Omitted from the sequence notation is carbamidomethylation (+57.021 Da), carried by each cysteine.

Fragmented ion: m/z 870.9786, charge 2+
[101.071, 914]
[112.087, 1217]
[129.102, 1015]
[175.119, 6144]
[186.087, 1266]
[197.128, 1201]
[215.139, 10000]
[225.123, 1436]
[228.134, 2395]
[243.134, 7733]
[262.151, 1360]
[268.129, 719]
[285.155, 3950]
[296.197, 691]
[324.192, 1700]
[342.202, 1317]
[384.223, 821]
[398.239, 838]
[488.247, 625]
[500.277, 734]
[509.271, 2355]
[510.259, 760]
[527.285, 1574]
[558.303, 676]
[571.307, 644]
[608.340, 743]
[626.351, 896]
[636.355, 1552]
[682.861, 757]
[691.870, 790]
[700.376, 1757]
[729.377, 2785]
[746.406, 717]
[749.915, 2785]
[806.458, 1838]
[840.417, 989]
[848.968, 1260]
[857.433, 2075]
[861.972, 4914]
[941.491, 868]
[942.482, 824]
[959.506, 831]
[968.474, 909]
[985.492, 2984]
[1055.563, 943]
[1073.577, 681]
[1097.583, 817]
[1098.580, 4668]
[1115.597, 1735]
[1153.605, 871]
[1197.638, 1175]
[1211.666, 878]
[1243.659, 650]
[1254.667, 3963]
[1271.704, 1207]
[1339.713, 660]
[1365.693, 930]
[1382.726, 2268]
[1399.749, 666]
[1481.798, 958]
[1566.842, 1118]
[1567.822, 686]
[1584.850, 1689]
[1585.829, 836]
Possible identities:
* EIVQGVLQQGTAWRR (prob. 99%)
Error: -0.3 ppm
Neutral mass: 1739.943 Da
Order not fixed by the main ion series: L7-Q9, G10-T11, A12-R14
Fragment assignments:
175.119 y1
746.406 y6
1115.597 y9
558.303 y9^2
1271.704 y11
636.355 y11^2
1399.749 y12
700.376 y12^2
749.915 y13^2
806.458 y14^2
243.134 b2
342.202 b3
527.285 b5
626.351 b6
1153.605 b11
1566.842 b14
500.277 y3-NH3
571.307 y4-NH3
729.377 y6-NH3
857.433 y7-NH3
985.492 y8-NH3
1097.583 y9-H2O
1098.580 y9-NH3
1197.638 y10-NH3
1254.667 y11-NH3
1382.726 y12-NH3
691.870 y12-NH3^2
1481.798 y13-NH3
225.123 b2-H2O
324.192 b3-H2O
509.271 b5-H2O
510.259 b5-NH3
608.340 b6-H2O
215.139 a2
861.972 prec-H2O^2
186.087 QG internal
228.134 VQ internal
285.155 VQG internal
384.223 VQGV internal
398.239 IVQG internal
101.071 immonium Q
112.087 immonium R-NH3

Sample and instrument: Sample conditions: run type: standard. Fragmentation used: HCD. The peptides are synthetic standards.